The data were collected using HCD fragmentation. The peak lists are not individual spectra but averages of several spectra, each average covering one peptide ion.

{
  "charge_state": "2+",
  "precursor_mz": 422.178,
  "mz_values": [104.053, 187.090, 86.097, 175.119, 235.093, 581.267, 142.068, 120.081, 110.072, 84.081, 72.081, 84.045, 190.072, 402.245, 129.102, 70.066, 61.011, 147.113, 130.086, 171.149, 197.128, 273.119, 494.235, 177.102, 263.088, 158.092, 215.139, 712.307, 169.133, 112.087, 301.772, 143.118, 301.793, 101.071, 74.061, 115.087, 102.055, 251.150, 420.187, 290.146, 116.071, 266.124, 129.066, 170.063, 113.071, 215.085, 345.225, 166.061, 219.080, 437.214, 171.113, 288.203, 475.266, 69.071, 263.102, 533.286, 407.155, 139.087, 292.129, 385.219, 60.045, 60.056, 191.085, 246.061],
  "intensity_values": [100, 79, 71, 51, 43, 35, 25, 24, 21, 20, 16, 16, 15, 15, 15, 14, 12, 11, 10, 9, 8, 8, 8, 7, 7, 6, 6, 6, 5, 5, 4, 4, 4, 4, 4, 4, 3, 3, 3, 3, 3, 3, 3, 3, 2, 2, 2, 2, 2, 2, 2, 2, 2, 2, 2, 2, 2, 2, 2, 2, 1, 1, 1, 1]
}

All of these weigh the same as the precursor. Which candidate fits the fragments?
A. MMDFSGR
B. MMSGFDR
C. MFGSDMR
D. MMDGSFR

B
Matched b and y ions per candidate: 4 for A, 7 for B, 2 for C and 4 for D.

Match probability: 0.99
Ions assigned:
* 104.053 = imm M
* 175.119 = y1
* 235.093 = a2
* 581.267 = y5
* 120.081 = imm F
* 273.119 = y2-NH3
* 494.235 = y4
* 263.088 = b2
* 158.092 = y1-NH3
* 712.307 = y6
* 112.087 = imm R-NH3
* 420.187 = y3-NH3
* 290.146 = y2
* 437.214 = y3
* 407.155 = int. SGFD
* 292.129 = int. SGF
* 60.045 = imm S